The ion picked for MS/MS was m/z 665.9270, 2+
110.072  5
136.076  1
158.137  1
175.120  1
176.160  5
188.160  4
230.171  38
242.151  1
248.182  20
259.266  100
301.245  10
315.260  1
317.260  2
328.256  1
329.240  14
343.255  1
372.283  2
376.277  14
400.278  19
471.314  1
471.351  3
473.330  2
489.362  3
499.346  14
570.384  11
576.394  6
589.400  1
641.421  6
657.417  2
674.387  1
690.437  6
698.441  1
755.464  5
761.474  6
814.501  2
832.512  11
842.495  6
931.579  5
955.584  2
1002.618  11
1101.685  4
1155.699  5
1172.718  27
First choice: [TMT6plex]-VAVAANSLK[TMT6plex] (prob. 99%)
Elemental formula: C54[13C]8H109N13[15N]2O16; Monoisotopic mass: 1329.8386 Da; Precursor error: +0.7 ppm; Share of listed intensity explained: 52%; Cleavages seen: 8 of 8; Taxon: Bacillus subtilis; Precursor neutral mass: 1329.839 Da; Order not shown by the fragments: none
Ion assignments:
110.072  5 <?>
136.076  1 <?>
158.137  1 <?>
175.120  1 <?>
176.160  5 <?>
188.160  4 <?>
230.171  38 <whole tag>
242.151  1 <internal AVA>
248.182  20 <?>
259.266  100 <?>
301.245  10 <a1>
315.260  1 <?>
317.260  2 <?>
328.256  1 <?>
329.240  14 <b1>
343.255  1 <?>
372.283  2 <a2>
376.277  14 <y1>
400.278  19 <b2>
471.314  1 <?>
471.351  3 <a3>
473.330  2 <?>
489.362  3 <y2>
499.346  14 <b3>
570.384  11 <b4>
576.394  6 <y3>
589.400  1 <?>
641.421  6 <b5>
657.417  2 <p-NH3^2+>
674.387  1 <?>
690.437  6 <y4>
698.441  1 <?>
755.464  5 <b6>
761.474  6 <y5>
814.501  2 <y6-H2O>
832.512  11 <y6>
842.495  6 <b7>
931.579  5 <y7>
955.584  2 <b8>
1002.618  11 <y8>
1101.685  4 <?>
1155.699  5 <?>
1172.718  27 <?>

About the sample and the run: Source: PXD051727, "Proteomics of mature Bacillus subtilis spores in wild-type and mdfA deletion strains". This one is from Bacillus subtilis PY79. Recorded for this sample: strain: PY79; material: mature spores; extract: high pH reversed-phase peptide fraction; fraction: 7. Proteolysis: trypsin. Mass spectrometer used: Orbitrap Fusion.